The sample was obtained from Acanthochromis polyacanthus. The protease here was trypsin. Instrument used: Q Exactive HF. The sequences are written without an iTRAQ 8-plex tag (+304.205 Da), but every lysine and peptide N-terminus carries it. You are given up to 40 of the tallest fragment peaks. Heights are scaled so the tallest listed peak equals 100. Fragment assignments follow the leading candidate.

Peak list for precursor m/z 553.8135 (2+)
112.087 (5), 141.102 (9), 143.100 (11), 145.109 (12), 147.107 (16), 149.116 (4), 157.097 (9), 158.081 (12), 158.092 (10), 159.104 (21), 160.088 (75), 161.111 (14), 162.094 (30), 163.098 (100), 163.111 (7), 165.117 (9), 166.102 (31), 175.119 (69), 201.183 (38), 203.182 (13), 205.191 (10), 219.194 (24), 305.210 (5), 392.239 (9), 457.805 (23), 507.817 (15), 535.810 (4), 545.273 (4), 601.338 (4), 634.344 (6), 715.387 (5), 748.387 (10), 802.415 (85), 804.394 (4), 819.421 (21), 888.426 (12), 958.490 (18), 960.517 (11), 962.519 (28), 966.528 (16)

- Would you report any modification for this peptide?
  No, none to report.

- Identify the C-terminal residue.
  The residue is arginine (R).

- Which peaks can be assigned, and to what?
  {"175.119": "y1+", "601.338": "y5+", "715.387": "y6+", "392.239": "b1+", "634.344": "b3+", "748.387": "b4+", "819.421": "b5+", "158.092": "y1-NH3+", "112.087": "Imm-R-NH3", "305.210": "tag ion"}

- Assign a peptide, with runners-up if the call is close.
  SNQNAIR
Est. probability: 0.99
Alternative assignments: nothing close

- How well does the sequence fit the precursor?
  m/z (calc) = 553.8146; error = -2.0 ppm.

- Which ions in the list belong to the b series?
  b1, b3, b4 and b5.

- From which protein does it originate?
  Neurofilament heavy (A0A3Q1EVI8), residues 281 to 287.